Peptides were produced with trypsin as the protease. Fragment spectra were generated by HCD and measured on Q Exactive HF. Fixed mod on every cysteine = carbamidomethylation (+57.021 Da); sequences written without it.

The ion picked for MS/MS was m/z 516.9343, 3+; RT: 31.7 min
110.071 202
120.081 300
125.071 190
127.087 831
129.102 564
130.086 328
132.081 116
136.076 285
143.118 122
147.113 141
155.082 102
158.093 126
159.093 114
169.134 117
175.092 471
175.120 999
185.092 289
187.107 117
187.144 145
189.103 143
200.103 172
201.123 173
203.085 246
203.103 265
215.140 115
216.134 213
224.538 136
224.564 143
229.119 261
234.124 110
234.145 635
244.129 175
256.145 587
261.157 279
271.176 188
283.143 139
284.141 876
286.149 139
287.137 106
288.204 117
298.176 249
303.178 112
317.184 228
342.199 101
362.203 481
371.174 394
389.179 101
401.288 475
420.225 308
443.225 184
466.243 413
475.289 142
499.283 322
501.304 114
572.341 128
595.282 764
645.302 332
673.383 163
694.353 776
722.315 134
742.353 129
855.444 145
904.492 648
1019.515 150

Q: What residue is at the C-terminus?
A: The residue is arginine (R).

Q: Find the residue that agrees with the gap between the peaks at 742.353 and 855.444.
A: Taking the difference yields 113.091, in agreement with leucine or isoleucine (L/I), residue mass 113.084.

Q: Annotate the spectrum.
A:
175.120: y1 +R
303.178: y2 +Q
466.243: y3 +Y
595.282: y4 +E
694.353: y5 +V
904.492: y7 +PL
1019.515: y8 +D
203.085: b2 +AM
645.302: b6
742.353: b7 +P
855.444: b8 +L
158.093: y1-NH3
286.149: y2-NH3
175.092: a2
443.225: AQKD internal
136.076: Imm-Y

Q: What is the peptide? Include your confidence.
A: AMAQKDPLVEYQR - 99%